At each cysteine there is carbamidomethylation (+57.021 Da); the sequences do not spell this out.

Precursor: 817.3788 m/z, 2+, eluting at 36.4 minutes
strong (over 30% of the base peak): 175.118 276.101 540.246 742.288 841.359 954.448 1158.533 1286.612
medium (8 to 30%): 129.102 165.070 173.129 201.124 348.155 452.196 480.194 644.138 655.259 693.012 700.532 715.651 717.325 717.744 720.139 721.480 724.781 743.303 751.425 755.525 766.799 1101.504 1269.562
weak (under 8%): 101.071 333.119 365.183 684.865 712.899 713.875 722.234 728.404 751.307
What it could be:
1. SLM(ox)QGFIVSDYSDR | 99%
Chemical formula: C70H108N18O25S
Precursor mass error: -1.4 ppm
Explained intensity: 68%
Bonds covered: 10 of 13
Species: Bacillus subtilis
Annotated peaks:
101.071 immonium Q
173.129 a2
175.118 y1
201.124 b2
276.101 int. M(ox)Q
333.119 int. M(ox)QG
348.155 b3
540.246 y4
655.259 y5
717.325 y12^2
742.288 y6
841.359 y7
954.448 y8
1101.504 y9
1158.533 y10
1269.562 y11-NH3
1286.612 y11

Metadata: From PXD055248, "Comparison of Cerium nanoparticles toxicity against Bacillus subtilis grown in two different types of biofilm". Sample origin: Bacillus subtilis. The proteins had been digested by trypsin. Spectra were acquired on Q Exactive.